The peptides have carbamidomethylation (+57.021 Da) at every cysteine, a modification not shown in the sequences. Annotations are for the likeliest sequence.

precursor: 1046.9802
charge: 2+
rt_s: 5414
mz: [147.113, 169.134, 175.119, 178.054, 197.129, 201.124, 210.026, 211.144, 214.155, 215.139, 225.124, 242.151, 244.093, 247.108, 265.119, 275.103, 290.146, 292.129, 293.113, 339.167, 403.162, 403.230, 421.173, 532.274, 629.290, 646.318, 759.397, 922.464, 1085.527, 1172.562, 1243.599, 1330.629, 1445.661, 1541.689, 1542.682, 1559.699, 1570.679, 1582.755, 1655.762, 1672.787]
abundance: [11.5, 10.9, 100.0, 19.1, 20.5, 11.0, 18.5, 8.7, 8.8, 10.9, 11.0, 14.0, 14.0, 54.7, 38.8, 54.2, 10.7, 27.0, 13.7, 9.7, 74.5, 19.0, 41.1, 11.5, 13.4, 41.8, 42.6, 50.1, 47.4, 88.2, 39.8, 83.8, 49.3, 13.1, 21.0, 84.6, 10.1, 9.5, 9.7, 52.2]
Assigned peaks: y1 (175.119); y2 (290.146); y3 (403.230); y4 (532.274); y5 (646.318); y6 (759.397); y7 (922.464); y8 (1085.527); y9 (1172.562); y10 (1243.599); y11 (1330.629); y12 (1445.661); y13 (1559.699); y14 (1672.787); b2 (293.113); b3 (421.173); y5-NH3 (629.290); y13-H2O (1541.689); y13-NH3 (1542.682); y14-NH3 (1655.762); b2-H2O (275.103); b3-H2O (403.162); a2 (265.119); internal-QL-CO (214.155); internal-QL (242.151); internal-NE (244.093); internal-YQ (292.129)
Candidate sequences:
#1 EYQLNDSASYYLNELDR (secure)
Molecular formula: C91H133N23O34
Monoisotopic mass: 2091.9385 Da
Error: +3.5 ppm
Intensity explained: 84%
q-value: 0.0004
Precursor neutral mass: 2091.946 Da

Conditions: Coral tissue and skeleton crushed, sonicated in 6 M urea, reduced (TCEP), alkylated (IAA), trypsin digested, C18 desalted with PRTC standard; 90 min 5–35% acetonitrile gradient on 40 cm C18 column, Q Exactive HF, DDA. Experimental condition: organism: Montipora capitata; material: coral tissue and skeletal matrix. Proteins were subjected to digestion with trypsin. How were the ions fragmented? By HCD.